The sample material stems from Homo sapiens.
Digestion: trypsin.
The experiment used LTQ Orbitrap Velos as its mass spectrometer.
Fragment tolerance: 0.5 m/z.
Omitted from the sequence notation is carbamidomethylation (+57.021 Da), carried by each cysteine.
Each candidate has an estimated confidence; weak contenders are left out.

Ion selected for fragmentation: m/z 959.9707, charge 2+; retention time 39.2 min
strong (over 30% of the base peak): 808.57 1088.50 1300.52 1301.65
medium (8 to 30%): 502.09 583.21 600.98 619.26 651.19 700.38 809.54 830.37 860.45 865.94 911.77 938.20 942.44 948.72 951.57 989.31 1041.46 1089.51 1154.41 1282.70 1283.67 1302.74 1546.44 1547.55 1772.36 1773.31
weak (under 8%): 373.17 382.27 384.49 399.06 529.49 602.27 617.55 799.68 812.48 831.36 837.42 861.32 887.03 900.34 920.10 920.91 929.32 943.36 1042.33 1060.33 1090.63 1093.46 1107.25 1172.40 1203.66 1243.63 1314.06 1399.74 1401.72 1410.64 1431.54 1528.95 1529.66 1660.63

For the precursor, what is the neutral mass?
Using (m/z − 1.00728) × 2, the mass is 1917.927 Da.

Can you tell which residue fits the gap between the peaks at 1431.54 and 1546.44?
The spacing comes out at 114.90. That corresponds to aspartate (D), residue mass 115.03.

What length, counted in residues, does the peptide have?
Its length is 17 residues.

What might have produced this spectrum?
1. TSDSEVPDVESREDLIK, probability 0.99

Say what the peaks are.
502.09 [b5-H2O], 619.26 [b6], 651.19 [y11++], 700.38 [y12++], 808.57 [y14++], 830.37 [b15++], 860.45 [y7], 861.32 [y7 isotope], 865.94 [y15++], 989.31 [y8], 1041.46 [b10-H2O], 1042.33 [b10-H2O isotope], 1088.50 [y9], 1089.51 [y9 isotope], 1203.66 [y10], 1282.70 [y11-H2O], 1283.67 [y11-H2O isotope], 1300.52 [y11], 1301.65 [y11 isotope], 1399.74 [y12], 1431.54 [b13], 1529.66 [b14-NH3], 1546.44 [b14], 1547.55 [b14 isotope]

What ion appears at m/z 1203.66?
The peak at m/z 1203.66 is y10: the last 10 residues (DVESREDLIK), charge 1+.

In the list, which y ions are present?
y7, y8, y9, y10, y11, y12, y14 and y15.